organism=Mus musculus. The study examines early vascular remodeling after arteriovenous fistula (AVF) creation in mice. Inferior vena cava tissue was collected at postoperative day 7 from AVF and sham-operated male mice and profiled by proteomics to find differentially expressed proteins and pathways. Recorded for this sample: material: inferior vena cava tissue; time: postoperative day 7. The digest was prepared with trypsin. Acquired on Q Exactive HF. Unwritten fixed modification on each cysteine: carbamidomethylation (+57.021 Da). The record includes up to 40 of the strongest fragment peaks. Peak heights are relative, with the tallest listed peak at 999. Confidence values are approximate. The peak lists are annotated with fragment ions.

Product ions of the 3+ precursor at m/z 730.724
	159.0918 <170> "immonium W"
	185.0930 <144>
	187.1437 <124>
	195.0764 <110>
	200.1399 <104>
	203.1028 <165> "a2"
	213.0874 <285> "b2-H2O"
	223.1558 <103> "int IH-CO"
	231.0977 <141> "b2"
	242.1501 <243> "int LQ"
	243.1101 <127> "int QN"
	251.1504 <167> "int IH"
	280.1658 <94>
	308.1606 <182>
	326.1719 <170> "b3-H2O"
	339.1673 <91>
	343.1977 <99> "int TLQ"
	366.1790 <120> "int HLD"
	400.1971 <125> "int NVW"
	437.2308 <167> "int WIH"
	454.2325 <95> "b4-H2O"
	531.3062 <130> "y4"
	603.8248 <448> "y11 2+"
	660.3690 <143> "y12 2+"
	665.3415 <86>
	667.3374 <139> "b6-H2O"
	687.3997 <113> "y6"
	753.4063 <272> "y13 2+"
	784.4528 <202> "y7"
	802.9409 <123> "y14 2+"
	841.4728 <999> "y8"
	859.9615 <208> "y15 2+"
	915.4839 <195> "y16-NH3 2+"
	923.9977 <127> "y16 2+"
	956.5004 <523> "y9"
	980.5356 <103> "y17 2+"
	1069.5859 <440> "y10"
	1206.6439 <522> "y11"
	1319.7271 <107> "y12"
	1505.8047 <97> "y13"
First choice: ETLQNVWIHLDGPGVMRPK
Certainty: 99%
Elemental formula: C98H156N28O27S | Intensity explained: 88% | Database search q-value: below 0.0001 | Source protein: Coagulation factor XIII A chain (F13a1, Q8BH61) | Neutral mass: 2189.150 Da